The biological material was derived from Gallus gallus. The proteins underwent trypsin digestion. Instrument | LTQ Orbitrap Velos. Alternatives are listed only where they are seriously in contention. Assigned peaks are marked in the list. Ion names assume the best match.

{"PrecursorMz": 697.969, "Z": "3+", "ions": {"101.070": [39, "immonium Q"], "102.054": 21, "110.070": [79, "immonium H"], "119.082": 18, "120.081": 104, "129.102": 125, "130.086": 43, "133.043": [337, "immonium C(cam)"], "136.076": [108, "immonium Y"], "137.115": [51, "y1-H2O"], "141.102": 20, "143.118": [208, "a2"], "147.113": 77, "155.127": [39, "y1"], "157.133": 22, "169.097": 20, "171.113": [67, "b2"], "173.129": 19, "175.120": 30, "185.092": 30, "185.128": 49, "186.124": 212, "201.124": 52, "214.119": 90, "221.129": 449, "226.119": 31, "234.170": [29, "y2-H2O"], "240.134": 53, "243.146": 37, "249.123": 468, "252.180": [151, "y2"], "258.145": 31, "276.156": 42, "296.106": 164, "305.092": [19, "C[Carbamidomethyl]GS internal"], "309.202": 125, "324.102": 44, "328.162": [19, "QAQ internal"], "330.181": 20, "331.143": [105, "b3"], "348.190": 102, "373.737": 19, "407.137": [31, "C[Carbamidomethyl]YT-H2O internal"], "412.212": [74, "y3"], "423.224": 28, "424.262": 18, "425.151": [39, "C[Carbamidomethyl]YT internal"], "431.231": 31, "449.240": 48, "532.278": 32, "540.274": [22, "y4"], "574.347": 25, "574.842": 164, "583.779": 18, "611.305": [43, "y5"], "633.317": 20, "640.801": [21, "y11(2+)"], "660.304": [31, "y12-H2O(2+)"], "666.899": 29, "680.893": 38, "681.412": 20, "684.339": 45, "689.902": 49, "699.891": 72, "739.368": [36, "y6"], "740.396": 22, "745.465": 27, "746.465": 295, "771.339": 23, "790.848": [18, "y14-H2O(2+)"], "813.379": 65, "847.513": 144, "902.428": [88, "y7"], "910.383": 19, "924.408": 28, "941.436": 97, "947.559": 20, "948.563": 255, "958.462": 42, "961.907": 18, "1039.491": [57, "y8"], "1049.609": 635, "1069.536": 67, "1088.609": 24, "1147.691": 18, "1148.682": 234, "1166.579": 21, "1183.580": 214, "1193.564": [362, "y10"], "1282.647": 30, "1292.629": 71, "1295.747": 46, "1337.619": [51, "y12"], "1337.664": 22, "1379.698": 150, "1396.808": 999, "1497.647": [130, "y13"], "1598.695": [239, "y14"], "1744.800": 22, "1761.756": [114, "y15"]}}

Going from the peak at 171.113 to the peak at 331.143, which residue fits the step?
The gap amounts to 160.030; the matching residue is cysteine (C) with carbamidomethylation at residue mass 160.031.

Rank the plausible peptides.
GLC[Carbamidomethyl]YTC[Carbamidomethyl]GSPGHYQAQC[Carbamidomethyl]PK[Label:13C(6)15N(2)] (0.99)